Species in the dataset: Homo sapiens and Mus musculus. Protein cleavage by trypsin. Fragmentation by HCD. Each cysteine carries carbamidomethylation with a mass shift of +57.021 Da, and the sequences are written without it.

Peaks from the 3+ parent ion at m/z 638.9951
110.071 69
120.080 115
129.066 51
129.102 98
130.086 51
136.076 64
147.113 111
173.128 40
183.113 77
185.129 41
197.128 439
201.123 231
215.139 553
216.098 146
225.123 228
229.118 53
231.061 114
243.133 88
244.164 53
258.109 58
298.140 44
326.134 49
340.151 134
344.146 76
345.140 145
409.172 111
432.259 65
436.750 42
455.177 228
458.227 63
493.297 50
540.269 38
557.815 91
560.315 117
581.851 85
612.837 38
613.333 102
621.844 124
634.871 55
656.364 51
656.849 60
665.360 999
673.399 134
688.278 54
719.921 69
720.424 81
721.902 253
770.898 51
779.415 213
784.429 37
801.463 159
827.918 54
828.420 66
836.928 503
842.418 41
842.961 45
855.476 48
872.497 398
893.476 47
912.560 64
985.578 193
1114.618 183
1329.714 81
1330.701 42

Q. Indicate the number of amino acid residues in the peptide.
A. Residues: 16.

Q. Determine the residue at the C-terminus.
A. Lysine (K).

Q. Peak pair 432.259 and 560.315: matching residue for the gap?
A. The distance between the peaks is 128.056, which fits the residue mass of glutamine (Q), 128.059.

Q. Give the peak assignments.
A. y1+ +K at 147.113, y3+ +RE at 432.259, y4+ +Q at 560.315, y5+ +L at 673.399, y6+ +Q at 801.463, y7+ +A at 872.497, y7++ at 436.750, y8+ +I at 985.578, y8++ at 493.297, y9+ +E at 1114.618, y9++ at 557.815, y10++ +Q at 621.844, y11+ +S at 1329.714, y11++ at 665.360, y12++ +I at 721.902, y13++ +D at 779.415, y14++ +D at 836.928, y15++ +L at 893.476, b2+ +EL at 243.133, y1-H2O+ at 129.102, y1-NH3+ at 130.086, y6-NH3+ at 784.429, y7-NH3+ at 855.476, y10-H2O++ at 612.837, y10-NH3++ at 613.333, y11-NH3++ at 656.849, y13-NH3++ at 770.898, y14-H2O++ at 827.918, y14-NH3++ at 828.420, b2-H2O+ at 225.123, b3-H2O+ at 340.151, b4-H2O+ at 455.177, a2+ at 215.139, internal-IS-CO at 173.128, internal-IS-H2O at 183.113, internal-IA at 185.129, internal-IS at 201.123, internal-SQ at 216.098, internal-LD at 229.118, internal-DD at 231.061, internal-QE at 258.109, internal-LDD at 344.146, internal-SQE at 345.140, internal-ISQE at 458.227

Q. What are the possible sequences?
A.
1) ELDDISQEIAQLQREK (confidence 0.99)

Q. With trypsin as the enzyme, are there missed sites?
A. 1, C-terminal to R14.